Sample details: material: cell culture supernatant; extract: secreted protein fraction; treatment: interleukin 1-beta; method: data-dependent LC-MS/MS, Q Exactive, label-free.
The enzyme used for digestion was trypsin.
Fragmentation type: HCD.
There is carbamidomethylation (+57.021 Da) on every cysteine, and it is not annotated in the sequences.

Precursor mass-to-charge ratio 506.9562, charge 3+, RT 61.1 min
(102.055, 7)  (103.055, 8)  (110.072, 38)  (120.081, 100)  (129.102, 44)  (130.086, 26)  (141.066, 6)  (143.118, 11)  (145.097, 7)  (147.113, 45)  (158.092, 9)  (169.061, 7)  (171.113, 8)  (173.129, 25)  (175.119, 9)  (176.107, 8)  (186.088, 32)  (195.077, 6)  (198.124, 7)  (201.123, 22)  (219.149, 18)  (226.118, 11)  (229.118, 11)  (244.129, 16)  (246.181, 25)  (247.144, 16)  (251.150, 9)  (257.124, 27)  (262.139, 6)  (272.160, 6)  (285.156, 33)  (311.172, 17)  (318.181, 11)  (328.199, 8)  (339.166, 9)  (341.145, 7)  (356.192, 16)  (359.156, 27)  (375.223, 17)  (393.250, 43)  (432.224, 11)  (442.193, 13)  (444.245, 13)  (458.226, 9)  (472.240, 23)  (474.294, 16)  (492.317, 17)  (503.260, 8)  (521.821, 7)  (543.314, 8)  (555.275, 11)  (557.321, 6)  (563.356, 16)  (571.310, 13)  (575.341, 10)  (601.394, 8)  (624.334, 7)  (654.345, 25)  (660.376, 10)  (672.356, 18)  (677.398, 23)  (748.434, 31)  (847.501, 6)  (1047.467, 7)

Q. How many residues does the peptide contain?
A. A total of 14 residues.

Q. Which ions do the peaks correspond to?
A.
- y1+, 147.11
- y2+, 246.18
- y3+, 393.25
- y4+, 492.32
- y5+, 563.36
- y6+, 677.40
- y7+, 748.43
- y8+, 847.50
- b2+, 244.13
- b3+, 359.16
- b4+, 472.24
- b5+, 571.31
- b6+, 672.36
- y1-H2O+, 129.10
- y1-NH3+, 130.09
- y6-NH3+, 660.38
- b2-H2O+, 226.12
- b3-H2O+, 341.15
- b6-H2O+, 654.35
- a4+, 444.25
- a5+, 543.31
- internal VA-CO, 143.12
- internal AN-CO, 158.09
- internal VA, 171.11
- internal VT-CO, 173.13
- internal AN, 186.09
- internal VT, 201.12
- internal VF-CO, 219.15
- internal DI, 229.12
- internal VF, 247.14
- internal ANA, 257.12
- internal TVA, 272.16
- internal VAN, 285.16
- internal AVF, 318.18
- internal VANA, 356.19
- internal NAVF, 432.22
- immonium F, 120.08

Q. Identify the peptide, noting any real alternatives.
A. {"N[+0.9840]KDIVTVANAVFVK": 0.99}

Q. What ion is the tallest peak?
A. What appears at m/z 120.081 is immonium F, namely the immonium ion of phenylalanine.

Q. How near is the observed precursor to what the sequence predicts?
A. The m/z should be 506.9557 in theory, so the error is +0.9 ppm.

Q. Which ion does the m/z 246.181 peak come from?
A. m/z 246.181 is assigned as y2+, that is, the last 2 residues (VK), charge 1+.

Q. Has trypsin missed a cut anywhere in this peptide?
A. Cleavage did not occur after K2; the total is 1.